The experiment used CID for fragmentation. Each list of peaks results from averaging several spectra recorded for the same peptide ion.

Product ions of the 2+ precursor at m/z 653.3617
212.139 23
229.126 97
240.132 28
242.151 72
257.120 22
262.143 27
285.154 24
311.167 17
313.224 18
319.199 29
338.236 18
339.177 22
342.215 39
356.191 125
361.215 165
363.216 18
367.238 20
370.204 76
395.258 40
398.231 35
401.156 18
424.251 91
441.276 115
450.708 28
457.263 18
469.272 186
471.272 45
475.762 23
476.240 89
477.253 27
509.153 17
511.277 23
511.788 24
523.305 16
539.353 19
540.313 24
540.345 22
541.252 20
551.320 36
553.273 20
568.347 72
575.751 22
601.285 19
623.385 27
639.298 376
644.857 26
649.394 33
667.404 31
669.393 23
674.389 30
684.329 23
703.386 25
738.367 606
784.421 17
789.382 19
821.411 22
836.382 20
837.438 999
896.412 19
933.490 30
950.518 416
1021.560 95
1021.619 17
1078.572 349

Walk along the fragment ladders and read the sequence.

Neutral mass 1304.709 Da (precursor m/z 653.3617, 2+).

y series read C-terminus first; origin at water plus a proton (19.018):
y2 262.143: +243.125 = tentatively D + K, or R + S, order unknown
y3 361.215: +99.072 = V
y4 476.240: +115.025 = D
y5 639.298: +163.058 = Y
y6 738.367: +99.069 = V
y7 837.438: +99.071 = V
y8 950.518: +113.080 = L/I
y9 1021.560: +71.042 = A
y10 1078.572: +57.012 = G
How far from the last y ion to MH+? 227.14 = tentatively A + R, or K + V, or L/I + N, or Q + V, order unknown

b-ion series, N-terminus onward, starting at 1.007 (a proton):
b 285.154: +284.147 = tentatively F + H, or Q + R, order unknown
b 356.191: +71.037 = A
b 469.272: +113.081 = L/I
b 568.347: +99.075 = V
b 667.404: +99.057 = V

Reading, N- to C-terminus: [227.14]GALVVYDV[243.125] (unresolved stretches are given as masses). Any L could be I.

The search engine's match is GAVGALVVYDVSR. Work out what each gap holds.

227.14 Da is GAV, whose residues add up to 227.127.
243.125 Da is SR, whose residues add up to 243.133.
The whole peptide comes to 1304.709 Da, against 1304.709 measured.

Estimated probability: 0.99
Assigned peaks:
242.151 → int(GAL)
262.143 → y2
285.154 → b4
356.191 → b5
361.215 → y3
441.276 → a6
469.272 → b6
475.762 → y8++
476.240 → y4
511.277 → y9++
511.788 → y9++ iso1
540.345 → a7
568.347 → b7
639.298 → y5
649.394 → b8-H2O
667.404 → b8
738.367 → y6
837.438 → y7
933.490 → y8-NH3
950.518 → y8
1021.560 → y9
1078.572 → y10